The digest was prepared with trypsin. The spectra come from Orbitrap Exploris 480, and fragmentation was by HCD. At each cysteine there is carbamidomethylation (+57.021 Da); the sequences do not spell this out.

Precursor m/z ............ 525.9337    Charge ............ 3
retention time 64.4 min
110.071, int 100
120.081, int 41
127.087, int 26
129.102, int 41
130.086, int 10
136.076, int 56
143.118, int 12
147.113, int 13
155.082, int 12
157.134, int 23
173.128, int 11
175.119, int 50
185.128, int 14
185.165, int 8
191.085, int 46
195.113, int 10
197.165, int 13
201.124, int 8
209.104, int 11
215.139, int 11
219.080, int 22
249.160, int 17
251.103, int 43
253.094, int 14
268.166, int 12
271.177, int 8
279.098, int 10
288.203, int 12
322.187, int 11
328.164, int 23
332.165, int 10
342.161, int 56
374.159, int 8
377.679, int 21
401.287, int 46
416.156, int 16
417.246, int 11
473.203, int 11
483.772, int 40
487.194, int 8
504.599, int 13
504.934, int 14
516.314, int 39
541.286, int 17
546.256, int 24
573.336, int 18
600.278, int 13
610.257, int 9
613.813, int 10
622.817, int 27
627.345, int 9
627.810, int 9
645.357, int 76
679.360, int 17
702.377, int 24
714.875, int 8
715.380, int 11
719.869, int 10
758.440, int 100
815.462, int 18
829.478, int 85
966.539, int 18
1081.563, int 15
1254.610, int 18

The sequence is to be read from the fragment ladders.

Precursor m/z = 525.9337, charge = 3+, neutral mass = 1574.779 Da.

Series: y; read from: C-terminus; start: water plus a proton (19.018):
y1 175.119: +156.101 = R
y2 288.203: +113.084 = L/I
y3 401.287: +113.084 = L/I
y4 516.314: +115.027 = D
y5 645.357: +129.043 = E
y6 758.440: +113.083 = L/I
y7 829.478: +71.038 = A
y8 966.539: +137.061 = H
y9 1081.563: +115.024 = D
Final y -> MH+: 494.22 = residues left unassigned

b series, read from the N-terminus, starting from a proton (1.007):
b2 219.080: +218.073 = a gap (could be A + M(+15.99), or M + S, in either order)
b3 332.165: +113.085 = L/I
b5 610.257: +278.092 = a gap (could be D + Y, or F + M, or M + M(+15.99), in either order)

The complement of y 1081.563 lies 163.07 from b 332.165: Y

So far the sequence reads [218.073 Da]LYDHALEDLLR, with masses in place of the unread parts. Each L may be isoleucine.

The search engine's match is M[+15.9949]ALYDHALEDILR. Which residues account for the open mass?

- M[+15.9949]A: calculated 218.073, observed 218.073
Calculated mass 1574.776 Da; observed 1574.779 Da.

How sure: firm, 99%
Fragment matches:
* 175.119 = y1
* 288.203 = y2
* 401.287 = y3
* 516.314 = y4
* 645.357 = y5
* 758.440 = y6
* 829.478 = y7
* 966.539 = y8
* 483.772 = y8²⁺
* 1081.563 = y9
* 541.286 = y9²⁺
* 622.817 = y10²⁺
* 679.360 = y11²⁺
* 714.875 = y12²⁺
* 219.080 = b2
* 332.165 = b3
* 610.257 = b5
* 374.159 = b6²⁺
* 271.177 = y2-NH3
* 627.345 = y5-H2O
* 613.813 = y10-H2O²⁺
* 155.082 = b2-CH4SO
* 268.166 = b3-CH4SO
* 546.256 = b5-CH4SO
* 191.085 = a2
* 504.599 = prec-CH4SO³⁺
* 157.134 = internal AL-CO
* 185.128 = internal AL
* 209.104 = internal HA
* 251.103 = internal YD-CO
* 253.094 = internal DH
* 279.098 = internal YD
* 322.187 = internal HAL
* 416.156 = internal YDH
* 487.194 = internal YDHA
* 110.071 = H immonium
* 136.076 = Y immonium
* 504.934 = prec-CH4SO³⁺+i
* 715.380 = y12²⁺+i